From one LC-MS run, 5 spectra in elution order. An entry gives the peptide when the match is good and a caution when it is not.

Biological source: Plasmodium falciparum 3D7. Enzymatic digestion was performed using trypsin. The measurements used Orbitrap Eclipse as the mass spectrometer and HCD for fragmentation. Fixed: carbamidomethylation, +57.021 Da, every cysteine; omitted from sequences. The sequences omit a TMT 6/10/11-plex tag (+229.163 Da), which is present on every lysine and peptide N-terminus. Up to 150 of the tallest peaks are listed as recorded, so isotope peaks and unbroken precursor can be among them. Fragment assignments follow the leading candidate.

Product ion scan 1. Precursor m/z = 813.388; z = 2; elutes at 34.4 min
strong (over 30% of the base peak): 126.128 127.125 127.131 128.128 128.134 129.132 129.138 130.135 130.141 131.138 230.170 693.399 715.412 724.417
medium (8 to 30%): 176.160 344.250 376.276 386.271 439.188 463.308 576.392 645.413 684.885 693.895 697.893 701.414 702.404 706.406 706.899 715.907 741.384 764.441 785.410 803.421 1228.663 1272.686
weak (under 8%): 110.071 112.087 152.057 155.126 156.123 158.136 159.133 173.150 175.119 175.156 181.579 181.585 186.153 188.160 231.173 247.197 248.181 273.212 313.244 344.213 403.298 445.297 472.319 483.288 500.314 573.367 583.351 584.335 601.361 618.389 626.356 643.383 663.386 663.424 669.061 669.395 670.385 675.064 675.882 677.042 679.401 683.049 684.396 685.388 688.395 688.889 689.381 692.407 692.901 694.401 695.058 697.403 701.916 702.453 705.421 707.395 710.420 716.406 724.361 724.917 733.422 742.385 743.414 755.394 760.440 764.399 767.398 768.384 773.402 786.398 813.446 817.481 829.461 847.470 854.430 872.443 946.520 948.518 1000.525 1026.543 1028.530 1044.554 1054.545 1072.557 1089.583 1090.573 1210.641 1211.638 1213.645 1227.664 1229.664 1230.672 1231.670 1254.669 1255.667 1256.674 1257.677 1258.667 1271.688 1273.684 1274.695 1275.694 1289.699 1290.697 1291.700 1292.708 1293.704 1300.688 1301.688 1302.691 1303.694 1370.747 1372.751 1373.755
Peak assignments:
- 376.276: y1+
- 463.308: y2+
- 576.392: y3+
- 386.271: b1+
- 500.314: b2+
- 601.361: b3+
- 445.297: y2-H2O+
- 645.413: y4-H3PO4+
- 760.440: y5-H3PO4+
- 483.288: b2-NH3+
- 583.351: b3-H2O+
- 584.335: b3-NH3+
- 670.385: b4-H3PO4+
- 785.410: b5-H3PO4+
- 472.319: a2+
- 573.367: a3+
- 764.399: precursor-H3PO4++
- 112.087: immonium R-NH3
- 230.170: intact tag
- 126.128: tag reporter
- 127.125: tag reporter
- 127.131: tag reporter
- 128.128: tag reporter
- 128.134: tag reporter
- 129.132: tag reporter
- 129.138: tag reporter
- 130.135: tag reporter
- 130.141: tag reporter
- 131.138: tag reporter
- 231.173: intact tag isotope
Peptide call: RNTS(+79.97)DS(+79.97)LSK - 85% or anything else - 15%
Modified residues: phosphorylation on S4 and phosphorylation on S6; Matched intensity: 50%; Bonds covered: 6 of 8; Organism: Plasmodium falciparum

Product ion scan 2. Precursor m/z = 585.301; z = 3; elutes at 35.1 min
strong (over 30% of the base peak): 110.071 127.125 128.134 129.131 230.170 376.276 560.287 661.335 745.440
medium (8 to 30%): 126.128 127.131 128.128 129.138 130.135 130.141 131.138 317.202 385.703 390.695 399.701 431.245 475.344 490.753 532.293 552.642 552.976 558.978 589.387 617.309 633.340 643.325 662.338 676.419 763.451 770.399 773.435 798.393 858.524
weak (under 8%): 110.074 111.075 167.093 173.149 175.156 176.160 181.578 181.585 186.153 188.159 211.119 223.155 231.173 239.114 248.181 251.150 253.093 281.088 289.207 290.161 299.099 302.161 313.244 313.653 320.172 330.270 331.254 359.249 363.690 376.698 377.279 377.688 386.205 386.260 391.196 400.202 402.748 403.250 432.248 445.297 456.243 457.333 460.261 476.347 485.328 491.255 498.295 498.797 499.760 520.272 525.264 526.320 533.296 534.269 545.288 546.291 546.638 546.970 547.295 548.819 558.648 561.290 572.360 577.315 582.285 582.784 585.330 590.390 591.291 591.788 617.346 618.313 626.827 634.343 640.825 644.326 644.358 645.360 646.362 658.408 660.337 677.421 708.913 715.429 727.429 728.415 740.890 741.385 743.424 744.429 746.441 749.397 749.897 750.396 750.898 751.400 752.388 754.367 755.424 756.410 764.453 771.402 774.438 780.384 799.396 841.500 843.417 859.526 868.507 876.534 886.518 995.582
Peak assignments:
- 376.276: y1+
- 475.344: y2+
- 589.387: y3+
- 676.419: y4+
- 843.417: y5+
- 317.202: b1+
- 431.245: b2+
- 560.287: b3+
- 661.335: b4+
- 798.393: b5+
- 399.701: b5++
- 456.243: b6++
- 359.249: y1-NH3+
- 457.333: y2-H2O+
- 572.360: y3-NH3+
- 658.408: y4-H2O+
- 745.440: y5-H3PO4+
- 858.524: y6-H3PO4+
- 995.582: y7-H3PO4+
- 498.295: y7-H3PO4++
- 548.819: y8-H3PO4++
- 643.325: b4-H2O+
- 780.384: b5-H2O+
- 390.695: b5-H2O++
- 490.753: b7-H3PO4++
- 534.269: b8-H3PO4++
- 591.291: b9-H3PO4++
- 640.825: b10-H3PO4++
- 289.207: a1+
- 403.250: a2+
- 532.293: a3+
- 633.340: a4+
- 770.399: a5+
- 552.642: precursor-H3PO4+++
- 211.119: internal TH-CO
- 223.155: internal HI-CO
- 239.114: internal TH
- 251.150: internal HI
- 253.093: internal IS(+79.97)-CO
- 281.088: internal IS(+79.97)
- 110.071: immonium H
- 230.170: intact tag
- 126.128: tag reporter
- 127.125: tag reporter
- 127.131: tag reporter
- 128.128: tag reporter
- 128.134: tag reporter
- 129.131: tag reporter
- 129.138: tag reporter
- 130.135: tag reporter
- 130.141: tag reporter
- 131.138: tag reporter
- 111.075: immonium H isotope
- 231.173: intact tag isotope
- 377.279: y1+ isotope
- 391.196: b5-H2O++ isotope
- 400.202: b5++ isotope
- 432.248: b2+ isotope
- 476.347: y2+ isotope
- 491.255: b7-H3PO4++ isotope
- 498.797: y7-H3PO4++ isotope
- 533.296: a3+ isotope
- 552.976: precursor-H3PO4+++ isotope
- 561.290: b3+ isotope
- 590.390: y3+ isotope
- 591.788: b9-H3PO4++ isotope
- 634.343: a4+ isotope
- 644.326: b4-H2O+ isotope
- 662.338: b4+ isotope
- 677.421: y4+ isotope
- 746.441: y5-H3PO4+ isotope
- 771.402: a5+ isotope
- 799.396: b5+ isotope
- 859.526: y6-H3PO4+ isotope
Peptide call: SNETHIS(+79.97)SNVK - 95%
Modified residues: phosphorylation on S7; Matched intensity: 77%; Bonds covered: 10 of 10; Organism: Plasmodium falciparum

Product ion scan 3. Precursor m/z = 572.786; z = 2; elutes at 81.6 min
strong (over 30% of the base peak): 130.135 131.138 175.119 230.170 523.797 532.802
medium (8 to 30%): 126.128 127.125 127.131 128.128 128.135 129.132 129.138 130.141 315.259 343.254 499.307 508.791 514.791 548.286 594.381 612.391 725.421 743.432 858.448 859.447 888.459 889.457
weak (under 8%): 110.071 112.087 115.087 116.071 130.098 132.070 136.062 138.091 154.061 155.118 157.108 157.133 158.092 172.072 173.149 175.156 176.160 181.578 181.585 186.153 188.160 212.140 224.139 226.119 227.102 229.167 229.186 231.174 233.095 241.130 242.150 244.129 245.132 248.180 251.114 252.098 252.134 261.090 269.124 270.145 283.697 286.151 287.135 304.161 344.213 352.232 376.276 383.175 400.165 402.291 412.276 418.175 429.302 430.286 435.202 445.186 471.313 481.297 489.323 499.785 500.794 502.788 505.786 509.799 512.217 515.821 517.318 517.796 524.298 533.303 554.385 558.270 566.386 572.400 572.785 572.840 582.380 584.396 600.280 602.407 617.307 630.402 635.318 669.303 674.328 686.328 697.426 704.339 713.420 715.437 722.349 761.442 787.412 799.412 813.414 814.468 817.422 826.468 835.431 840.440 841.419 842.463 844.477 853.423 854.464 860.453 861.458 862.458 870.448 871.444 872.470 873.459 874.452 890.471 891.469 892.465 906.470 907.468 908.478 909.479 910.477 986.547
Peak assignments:
- 175.119: y1+
- 304.161: y2+
- 435.202: y3+
- 548.286: y4+
- 343.254: b1+
- 430.286: b2+
- 157.108: y1-H2O+
- 158.092: y1-NH3+
- 286.151: y2-H2O+
- 287.135: y2-NH3+
- 418.175: y3-NH3+
- 617.307: y5-H3PO4+
- 704.339: y6-H3PO4+
- 412.276: b2-H2O+
- 499.307: b3-H3PO4+
- 612.391: b4-H3PO4+
- 743.432: b5-H3PO4+
- 872.470: b6-H3PO4+
- 315.259: a1+
- 402.291: a2+
- 523.797: precursor-H3PO4++
- 572.785: precursor++
- 233.095: internal ME-CO
- 245.132: internal IM
- 261.090: internal ME
- 112.087: immonium R-NH3
- 230.170: intact tag
- 126.128: tag reporter
- 127.125: tag reporter
- 127.131: tag reporter
- 128.128: tag reporter
- 128.135: tag reporter
- 129.132: tag reporter
- 129.138: tag reporter
- 130.135: tag reporter
- 130.141: tag reporter
- 131.138: tag reporter
- 231.174: intact tag isotope
- 524.298: precursor-H3PO4++ isotope
Peptide call: LSS(+79.97)IMER - 98%
Modified residues: phosphorylation on S3; Matched intensity: 55%; Bonds covered: 6 of 6; Organism: Plasmodium falciparum

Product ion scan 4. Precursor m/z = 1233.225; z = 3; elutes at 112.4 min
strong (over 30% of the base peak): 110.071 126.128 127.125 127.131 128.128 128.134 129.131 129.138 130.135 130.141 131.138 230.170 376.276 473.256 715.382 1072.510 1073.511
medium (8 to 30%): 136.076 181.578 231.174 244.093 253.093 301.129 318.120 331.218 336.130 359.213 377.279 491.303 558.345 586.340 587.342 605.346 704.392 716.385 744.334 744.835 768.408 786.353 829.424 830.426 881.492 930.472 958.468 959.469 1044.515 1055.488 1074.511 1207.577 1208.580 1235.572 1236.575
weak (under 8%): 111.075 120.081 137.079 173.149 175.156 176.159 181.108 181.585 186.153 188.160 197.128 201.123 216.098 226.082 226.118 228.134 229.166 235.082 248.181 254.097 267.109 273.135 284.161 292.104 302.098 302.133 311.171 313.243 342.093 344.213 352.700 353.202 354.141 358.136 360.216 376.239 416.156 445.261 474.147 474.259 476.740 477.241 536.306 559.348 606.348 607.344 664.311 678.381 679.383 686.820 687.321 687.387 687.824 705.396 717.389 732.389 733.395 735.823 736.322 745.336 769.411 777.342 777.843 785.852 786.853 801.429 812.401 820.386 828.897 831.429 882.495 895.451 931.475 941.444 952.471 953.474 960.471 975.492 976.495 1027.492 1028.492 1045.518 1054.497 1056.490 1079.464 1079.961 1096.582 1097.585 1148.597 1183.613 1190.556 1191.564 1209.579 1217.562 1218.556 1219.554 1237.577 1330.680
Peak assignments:
- 376.276: y1+
- 491.303: y2+
- 605.346: y3+
- 768.408: y4+
- 881.492: y5+
- 1096.582: y7+
- 1183.613: y8+
- 1330.680: y9+
- 359.213: b1+
- 473.256: b2+
- 586.340: b3+
- 715.382: b4+
- 829.424: b5+
- 958.468: b6+
- 1072.510: b7+
- 1235.572: b8+
- 686.820: b9++
- 744.334: b10++
- 828.897: y12-NH3++
- 812.401: b5-NH3+
- 941.444: b6-NH3+
- 1054.497: b7-H2O+
- 1055.488: b7-NH3+
- 1217.562: b8-H2O+
- 1218.556: b8-NH3+
- 735.823: b10-NH3++
- 785.852: b11-H3PO4++
- 331.218: a1+
- 445.261: a2+
- 558.345: a3+
- 687.387: a4+
- 801.429: a5+
- 930.472: a6+
- 1044.515: a7+
- 1207.577: a8+
- 216.098: internal SQ
- 226.082: internal EN-H2O
- 228.134: internal NL
- 244.093: internal EN
- 253.093: internal HD
- 273.135: internal YH-CO
- 301.129: internal YH
- 358.136: internal NEN
- 416.156: internal YHD
- 474.147: internal NEDD
- 110.071: immonium H
- 120.081: immonium F
- 136.076: immonium Y
- 230.170: intact tag
- 126.128: tag reporter
- 127.125: tag reporter
- 127.131: tag reporter
- 128.128: tag reporter
- 128.134: tag reporter
- 129.131: tag reporter
- 129.138: tag reporter
- 130.135: tag reporter
- 130.141: tag reporter
- 131.138: tag reporter
- 111.075: immonium H isotope
- 137.079: immonium Y isotope
- 231.174: intact tag isotope
- 254.097: internal HD isotope
- 302.133: internal YH isotope
- 360.216: b1+ isotope
- 377.279: y1+ isotope
- 474.259: b2+ isotope
- 559.348: a3+ isotope
- 587.342: b3+ isotope
- 606.348: y3+ isotope
- 687.321: b9++ isotope
- 687.824: b9++ 2nd isotope
- 716.385: b4+ isotope
- 717.389: b4+ 2nd isotope
- 736.322: b10-NH3++ isotope
- 744.835: b10++ isotope
- 745.336: b10++ 2nd isotope
- 769.411: y4+ isotope
- 830.426: b5+ isotope
- 831.429: b5+ 2nd isotope
- 882.495: y5+ isotope
- 931.475: a6+ isotope
- 959.469: b6+ isotope
- 960.471: b6+ 2nd isotope
- 1045.518: a7+ isotope
- 1056.490: b7-NH3+ isotope
- 1073.511: b7+ isotope
- 1074.511: b7+ 2nd isotope
- 1097.585: y7+ isotope
- 1208.580: a8+ isotope
- 1209.579: a8+ 2nd isotope
- 1219.554: b8-NH3+ isotope
- 1236.575: b8+ isotope
- 1237.577: b8+ 2nd isotope
Peptide call: ENLENENYHDT(+79.97)INEDDIFSSQLYNDK - 99%
Modified residues: phosphorylation on T11; Matched intensity: 84%; Bonds covered: 18 of 25; Organism: Plasmodium falciparum

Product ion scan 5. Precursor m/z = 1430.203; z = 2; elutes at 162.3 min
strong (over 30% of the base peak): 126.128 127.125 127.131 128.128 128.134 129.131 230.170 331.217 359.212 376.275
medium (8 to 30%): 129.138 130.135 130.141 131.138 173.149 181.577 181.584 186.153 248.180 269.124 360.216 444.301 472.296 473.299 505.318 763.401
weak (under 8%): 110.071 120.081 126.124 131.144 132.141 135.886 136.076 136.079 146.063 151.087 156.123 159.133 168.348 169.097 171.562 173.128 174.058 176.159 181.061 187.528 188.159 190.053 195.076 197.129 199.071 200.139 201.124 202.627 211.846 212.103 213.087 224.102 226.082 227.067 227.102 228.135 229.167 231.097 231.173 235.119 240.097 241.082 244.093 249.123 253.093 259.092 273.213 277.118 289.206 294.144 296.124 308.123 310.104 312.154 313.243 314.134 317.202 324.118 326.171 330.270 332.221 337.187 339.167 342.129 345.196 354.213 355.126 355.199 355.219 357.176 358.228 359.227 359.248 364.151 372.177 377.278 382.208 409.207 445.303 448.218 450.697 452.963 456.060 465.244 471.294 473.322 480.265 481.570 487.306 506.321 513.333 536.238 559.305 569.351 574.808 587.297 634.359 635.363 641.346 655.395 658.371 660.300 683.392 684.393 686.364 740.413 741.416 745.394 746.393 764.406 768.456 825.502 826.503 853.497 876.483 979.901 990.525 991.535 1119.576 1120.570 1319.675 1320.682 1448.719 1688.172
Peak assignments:
- 376.275: y1+
- 505.318: y2+
- 634.359: y3+
- 763.401: y4+
- 876.483: y5+
- 990.525: y6+
- 1119.576: y7+
- 1319.675: y9+
- 1448.719: y10+
- 359.212: b1+
- 472.296: b2+
- 569.351: b3+
- 683.392: b4+
- 740.413: b5+
- 853.497: b6+
- 359.248: y1-NH3+
- 487.306: y2-H2O+
- 745.394: y4-H2O+
- 331.217: a1+
- 444.301: a2+
- 655.395: a4+
- 825.502: a6+
- 173.128: internal SI-CO
- 200.139: internal NI-CO
- 201.124: internal SI
- 212.103: internal PN
- 213.087: internal ET-H2O
- 226.082: internal EN-H2O
- 228.135: internal NI
- 231.097: internal ET
- 241.082: internal EE-H2O
- 244.093: internal EN
- 249.123: internal TF
- 259.092: internal EE
- 269.124: internal PNG
- 277.118: internal FE
- 339.167: internal IEN-H2O
- 357.176: internal IEN
- 364.151: internal FES
- 372.177: internal IEE
- 382.208: internal IPNG
- 120.081: immonium F
- 230.170: intact tag
- 126.124: tag reporter
- 126.128: tag reporter
- 127.125: tag reporter
- 127.131: tag reporter
- 128.128: tag reporter
- 128.134: tag reporter
- 129.131: tag reporter
- 129.138: tag reporter
- 130.135: tag reporter
- 130.141: tag reporter
- 131.138: tag reporter
- 131.144: tag reporter
- 132.141: tag reporter isotope
- 231.173: intact tag isotope
- 332.221: a1+ isotope
- 360.216: b1+ isotope
- 377.278: y1+ isotope
- 445.303: a2+ isotope
- 473.299: b2+ isotope
- 506.321: y2+ isotope
- 635.363: y3+ isotope
- 684.393: b4+ isotope
- 741.416: b5+ isotope
- 746.393: y4-H2O+ isotope
- 764.406: y4+ isotope
- 826.503: a6+ isotope
- 991.535: y6+ isotope
Peptide call: EIPNGIT(+79.97)ETFESIENIEEEK - 65% or EIPNGITET(+79.97)FESIENIEEEK - 35%
Organism: Plasmodium falciparum